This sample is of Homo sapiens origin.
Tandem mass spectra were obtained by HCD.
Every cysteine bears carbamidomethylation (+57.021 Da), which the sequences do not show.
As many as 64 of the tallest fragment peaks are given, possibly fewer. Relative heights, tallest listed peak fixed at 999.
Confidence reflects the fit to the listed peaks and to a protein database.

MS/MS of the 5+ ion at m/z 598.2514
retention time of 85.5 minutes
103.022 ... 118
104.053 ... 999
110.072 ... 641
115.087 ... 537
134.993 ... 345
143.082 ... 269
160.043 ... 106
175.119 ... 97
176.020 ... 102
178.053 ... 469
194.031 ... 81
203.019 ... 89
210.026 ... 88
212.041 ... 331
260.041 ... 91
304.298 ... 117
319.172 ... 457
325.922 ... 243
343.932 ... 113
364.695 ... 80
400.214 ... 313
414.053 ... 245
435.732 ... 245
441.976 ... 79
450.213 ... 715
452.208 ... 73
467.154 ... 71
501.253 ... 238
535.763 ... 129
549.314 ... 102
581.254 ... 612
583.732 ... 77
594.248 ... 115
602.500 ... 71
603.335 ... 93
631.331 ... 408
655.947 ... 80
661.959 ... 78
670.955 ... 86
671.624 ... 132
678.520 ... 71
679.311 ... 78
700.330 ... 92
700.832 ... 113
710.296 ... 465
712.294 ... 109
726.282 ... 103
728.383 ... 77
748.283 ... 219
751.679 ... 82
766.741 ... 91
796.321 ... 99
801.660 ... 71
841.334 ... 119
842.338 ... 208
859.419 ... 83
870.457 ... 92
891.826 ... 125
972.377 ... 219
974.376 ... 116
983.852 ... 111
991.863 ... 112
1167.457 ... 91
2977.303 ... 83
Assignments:
ion	m/z
y1 +R	175.119
y3 +GS	319.172
y4 +M	450.213
y5 +M	581.254
y6 +E	710.296
y7 +M	841.334
y8 +M	972.377
y10 2+ +GH	583.732
y13-NH3 2+	748.283
M immonium	104.053
H immonium	110.072
Peptide: (ac)-ALTHHPAAMSNGNMNTMGHMMEMMGSR
P(correct): 0.90
Molecular formula: C118H191N39O38S7; Cleavages seen: 8 of 26; Source protein: Cyclic AMP-responsive element-binding protein 5 (CREB5, Q02930); Observed mass: 2986.221 Da; Residues the ladder does not order: A1-M17, G18-H19, G25-S26